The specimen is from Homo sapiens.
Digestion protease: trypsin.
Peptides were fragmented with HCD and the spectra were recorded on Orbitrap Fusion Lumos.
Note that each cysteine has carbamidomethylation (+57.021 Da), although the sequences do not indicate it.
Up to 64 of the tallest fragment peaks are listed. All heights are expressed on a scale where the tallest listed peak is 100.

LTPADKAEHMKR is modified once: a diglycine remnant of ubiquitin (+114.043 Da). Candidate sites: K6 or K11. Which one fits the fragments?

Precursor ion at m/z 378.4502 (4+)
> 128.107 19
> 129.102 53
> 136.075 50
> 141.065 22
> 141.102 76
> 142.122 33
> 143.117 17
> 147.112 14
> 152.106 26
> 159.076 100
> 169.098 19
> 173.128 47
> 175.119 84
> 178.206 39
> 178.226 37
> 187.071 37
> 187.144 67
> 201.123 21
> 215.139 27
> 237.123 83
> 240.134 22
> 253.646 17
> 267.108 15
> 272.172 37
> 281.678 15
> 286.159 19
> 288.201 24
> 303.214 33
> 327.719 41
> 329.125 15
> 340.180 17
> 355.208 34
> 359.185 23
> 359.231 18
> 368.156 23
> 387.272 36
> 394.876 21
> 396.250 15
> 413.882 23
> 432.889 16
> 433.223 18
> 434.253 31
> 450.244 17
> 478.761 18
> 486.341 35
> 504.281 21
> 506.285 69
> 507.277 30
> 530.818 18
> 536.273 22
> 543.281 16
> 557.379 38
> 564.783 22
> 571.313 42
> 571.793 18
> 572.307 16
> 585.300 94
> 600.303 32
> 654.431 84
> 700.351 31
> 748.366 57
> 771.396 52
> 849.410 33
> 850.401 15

The modified residue is K6: LTPADK[GG]AEHMKR. Modification at K6 explains y2 at 303.214, y4 at 571.313 and y6 at 771.396; modification at K11 does not.

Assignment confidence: 99%
Assigned peaks: y1 (175.119), y2 (303.214), y3 (434.253), y4 (571.313), y4(2+) (286.159), y5 (700.351), y6 (771.396), y7(2+) (507.277), y8(2+) (564.783), y9(2+) (600.303), y10(3+) (432.889), b2 (215.139), a2 (187.144), y10(3+) iso1 (433.223)